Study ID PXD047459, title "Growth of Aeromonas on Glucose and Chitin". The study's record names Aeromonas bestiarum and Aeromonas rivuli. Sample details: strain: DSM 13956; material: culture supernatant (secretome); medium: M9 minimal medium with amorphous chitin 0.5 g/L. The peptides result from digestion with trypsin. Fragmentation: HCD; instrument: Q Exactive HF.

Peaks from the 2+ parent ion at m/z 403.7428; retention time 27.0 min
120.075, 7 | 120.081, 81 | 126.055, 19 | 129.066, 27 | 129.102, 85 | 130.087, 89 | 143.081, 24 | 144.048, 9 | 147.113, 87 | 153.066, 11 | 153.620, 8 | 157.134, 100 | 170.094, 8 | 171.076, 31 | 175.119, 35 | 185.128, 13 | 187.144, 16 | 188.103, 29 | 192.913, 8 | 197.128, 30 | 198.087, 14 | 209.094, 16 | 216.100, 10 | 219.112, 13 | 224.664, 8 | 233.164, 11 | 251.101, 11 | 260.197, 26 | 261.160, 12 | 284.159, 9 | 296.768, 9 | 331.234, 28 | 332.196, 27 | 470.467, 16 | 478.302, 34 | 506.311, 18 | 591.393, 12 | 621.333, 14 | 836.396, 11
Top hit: NTLFAIK - 99%
Elemental formula: C38H63N9O10; Precursor mass error: +1.6 ppm; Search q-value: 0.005; Observed mass: 805.471 Da
Annotated peaks: immonium F at 120.081; y1-H2O at 129.102; y1-NH3 at 130.087; y1 at 147.113; int. AI-CO at 157.134; int. AI at 185.128; a2 at 188.103; b2-H2O at 198.087; b2 at 216.100; int. FA at 219.112; int. LF-CO at 233.164; y2 at 260.197; int. LF at 261.160; y3 at 331.234; int. LFA at 332.196; y4 at 478.302; y5 at 591.393